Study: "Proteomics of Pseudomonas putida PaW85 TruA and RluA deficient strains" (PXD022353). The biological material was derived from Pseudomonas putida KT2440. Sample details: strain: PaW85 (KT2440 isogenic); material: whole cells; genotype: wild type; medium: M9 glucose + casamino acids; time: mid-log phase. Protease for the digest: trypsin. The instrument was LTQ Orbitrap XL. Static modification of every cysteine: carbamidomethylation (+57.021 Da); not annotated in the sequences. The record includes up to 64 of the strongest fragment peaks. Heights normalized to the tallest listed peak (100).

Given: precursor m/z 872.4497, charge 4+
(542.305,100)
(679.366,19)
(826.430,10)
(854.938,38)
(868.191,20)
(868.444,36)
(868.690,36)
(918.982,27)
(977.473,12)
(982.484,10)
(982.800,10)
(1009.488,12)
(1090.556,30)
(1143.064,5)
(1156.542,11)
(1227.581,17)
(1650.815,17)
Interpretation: RAVEGTEFSILNDAFKGPTLIAFSNEHPGAAAR
Match confidence: good, 90%
Molecular formula: C155H240N44O48 | Calculated mass: 3485.7692 Da | Precursor error: +0.2 ppm | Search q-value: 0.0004
Peak labels:
(542.305,100) <y6>
(679.366,19) <y7>
(826.430,10) <y16++>
(854.938,38) <y17++>
(868.191,20) <p-NH3++++>
(868.444,36) <p-NH3++++ isotope>
(868.690,36) <p-NH3++++ 2nd isotope>
(918.982,27) <y18++>
(977.473,12) <b9>
(982.484,10) <b27+++>
(982.800,10) <n/a>
(1009.488,12) <y10>
(1090.556,30) <b10>
(1143.064,5) <n/a>
(1156.542,11) <y11>
(1227.581,17) <y12>
(1650.815,17) <b15>